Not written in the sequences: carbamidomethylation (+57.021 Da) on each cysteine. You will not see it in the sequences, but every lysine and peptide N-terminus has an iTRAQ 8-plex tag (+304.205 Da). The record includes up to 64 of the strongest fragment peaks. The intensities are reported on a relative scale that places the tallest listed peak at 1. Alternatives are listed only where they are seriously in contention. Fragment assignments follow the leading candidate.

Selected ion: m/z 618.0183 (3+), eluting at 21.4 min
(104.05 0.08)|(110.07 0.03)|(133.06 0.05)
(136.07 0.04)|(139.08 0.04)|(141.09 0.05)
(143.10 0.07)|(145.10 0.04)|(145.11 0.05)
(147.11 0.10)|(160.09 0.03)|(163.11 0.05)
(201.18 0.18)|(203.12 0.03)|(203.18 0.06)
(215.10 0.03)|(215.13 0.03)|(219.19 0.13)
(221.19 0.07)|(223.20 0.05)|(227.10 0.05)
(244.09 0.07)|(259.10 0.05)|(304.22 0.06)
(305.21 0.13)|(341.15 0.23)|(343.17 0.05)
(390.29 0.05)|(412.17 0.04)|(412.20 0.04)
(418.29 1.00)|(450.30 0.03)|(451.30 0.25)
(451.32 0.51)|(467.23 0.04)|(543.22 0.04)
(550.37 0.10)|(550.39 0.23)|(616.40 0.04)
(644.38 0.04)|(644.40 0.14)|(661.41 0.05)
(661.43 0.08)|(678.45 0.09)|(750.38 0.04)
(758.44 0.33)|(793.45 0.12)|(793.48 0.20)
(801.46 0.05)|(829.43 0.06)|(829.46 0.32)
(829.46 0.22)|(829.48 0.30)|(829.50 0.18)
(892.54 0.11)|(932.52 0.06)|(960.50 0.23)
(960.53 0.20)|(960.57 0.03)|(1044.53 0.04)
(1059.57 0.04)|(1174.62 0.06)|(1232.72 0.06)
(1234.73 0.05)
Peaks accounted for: 451.32 y1; 550.39 y2; 678.45 y3; 793.48 y4; 892.54 y5; 418.29 b1; 644.40 b3; 758.44 b4; 829.48 b5; 960.50 b6; 1059.57 b7; 1174.62 b8; 661.41 y3-NH3; 616.40 a3; 932.52 a6; 244.09 internal-EN; 341.15 internal-PEN; 104.05 imm. M
Candidate: LPENAMVDQVK, very strong
Modifications: only the fixed ones | Theoretical neutral mass: 1851.0385 Da | Mass error: -3.0 ppm | Intensity explained: 51% | Cleavages seen: 9 of 10 | Residues whose order the peaks leave open: P2-E3

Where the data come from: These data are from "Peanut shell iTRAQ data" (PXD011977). The material is from Arachis hypogaea. The protease used was trypsin. Instrument: TripleTOF 5600.